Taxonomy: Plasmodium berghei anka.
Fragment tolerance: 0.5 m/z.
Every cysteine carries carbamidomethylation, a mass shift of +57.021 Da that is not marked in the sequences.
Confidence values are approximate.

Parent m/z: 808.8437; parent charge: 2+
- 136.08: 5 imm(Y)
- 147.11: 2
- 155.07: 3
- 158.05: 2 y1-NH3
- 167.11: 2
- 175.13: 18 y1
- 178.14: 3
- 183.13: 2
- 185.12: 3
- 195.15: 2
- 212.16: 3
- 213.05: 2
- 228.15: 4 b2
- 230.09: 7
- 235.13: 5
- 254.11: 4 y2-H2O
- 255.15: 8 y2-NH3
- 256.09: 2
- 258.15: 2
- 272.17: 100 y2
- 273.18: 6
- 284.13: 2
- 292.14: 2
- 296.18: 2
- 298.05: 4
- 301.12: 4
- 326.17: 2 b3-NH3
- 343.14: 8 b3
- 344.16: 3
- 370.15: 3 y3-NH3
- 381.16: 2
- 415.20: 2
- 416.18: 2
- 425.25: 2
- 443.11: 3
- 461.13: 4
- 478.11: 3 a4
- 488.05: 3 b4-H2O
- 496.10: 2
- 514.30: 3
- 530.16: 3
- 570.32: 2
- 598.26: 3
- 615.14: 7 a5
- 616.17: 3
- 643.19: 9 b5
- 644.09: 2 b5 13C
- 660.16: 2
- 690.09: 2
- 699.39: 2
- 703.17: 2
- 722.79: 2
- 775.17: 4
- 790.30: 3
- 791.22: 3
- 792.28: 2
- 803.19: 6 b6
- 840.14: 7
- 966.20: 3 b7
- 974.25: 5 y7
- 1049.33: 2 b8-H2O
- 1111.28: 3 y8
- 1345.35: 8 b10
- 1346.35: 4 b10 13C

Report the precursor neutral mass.
That works out to 1615.673 Da: (m/z − 1.00728) × 2.

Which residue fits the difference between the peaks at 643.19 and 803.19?
The step is 160.00; cysteine (C) with carbamidomethylation has residue mass 160.03 and matches it.

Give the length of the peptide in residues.
Number of residues: 12.

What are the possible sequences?
1. LNDYHCYTYDPR (confident, 99%)

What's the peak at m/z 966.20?
At m/z 966.20 the ion is b7, which denotes the first 7 residues (LNDYHCY), charge 1+.

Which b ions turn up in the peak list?
b2, b3, b5, b6, b7 and b10.